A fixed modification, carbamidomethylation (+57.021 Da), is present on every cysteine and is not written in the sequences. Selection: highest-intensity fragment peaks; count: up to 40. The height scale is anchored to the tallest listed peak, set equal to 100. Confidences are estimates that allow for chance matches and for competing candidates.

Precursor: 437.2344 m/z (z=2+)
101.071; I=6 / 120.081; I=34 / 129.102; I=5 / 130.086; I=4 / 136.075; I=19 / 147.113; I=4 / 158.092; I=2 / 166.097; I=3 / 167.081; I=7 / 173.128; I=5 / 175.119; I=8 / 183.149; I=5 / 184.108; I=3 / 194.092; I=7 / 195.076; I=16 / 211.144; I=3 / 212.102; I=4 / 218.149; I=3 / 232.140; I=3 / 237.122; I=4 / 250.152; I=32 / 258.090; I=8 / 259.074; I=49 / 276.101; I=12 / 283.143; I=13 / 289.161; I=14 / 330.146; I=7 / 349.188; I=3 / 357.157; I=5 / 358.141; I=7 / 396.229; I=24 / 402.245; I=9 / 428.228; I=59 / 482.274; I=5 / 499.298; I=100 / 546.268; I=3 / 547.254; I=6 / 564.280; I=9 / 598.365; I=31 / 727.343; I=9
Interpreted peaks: 175.119 [y1 +R]; 232.140 [y2 +G]; 289.161 [y3 +G]; 402.245 [y4 +L]; 499.298 [y5 +P]; 250.152 [y5²⁺]; 598.365 [y6 +V]; 276.101 [b2 +QM(ox)]; 158.092 [y1-NH3]; 482.274 [y5-NH3]; 212.102 [b2-CH4SO]; 258.090 [b2-H2O]; 259.074 [b2-NH3]; 357.157 [b3-H2O]; 358.141 [b3-NH3]; 101.071 [a1]; 428.228 [p-H2O²⁺]; 183.149 [internal PL-CO]; 211.144 [internal PL]
ID: QM(ox)VPLGGR
Confidence: confident, 99%
Modifications: oxidation on M2
Formula: C36H64N12O11S
Error: +0.5 ppm
Explained intensity: 66%
Bond coverage: 6 of 7
Order not shown by the fragments: Q1-M2

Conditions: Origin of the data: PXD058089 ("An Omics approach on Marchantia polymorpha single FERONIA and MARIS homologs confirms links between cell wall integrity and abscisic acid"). Organism of origin: Marchantia polymorpha. Conditions of this sample: run type: fraction series; material: thallus with rhizoids; pooled conditions: Tak-1, Tak-2, Mpfer-1, Mpmri-1; extract: strong cation exchange fractionation; fraction: SCX fraction 6. Protein digestion was performed with trypsin. Data were collected with HCD fragmentation on Q Exactive Plus.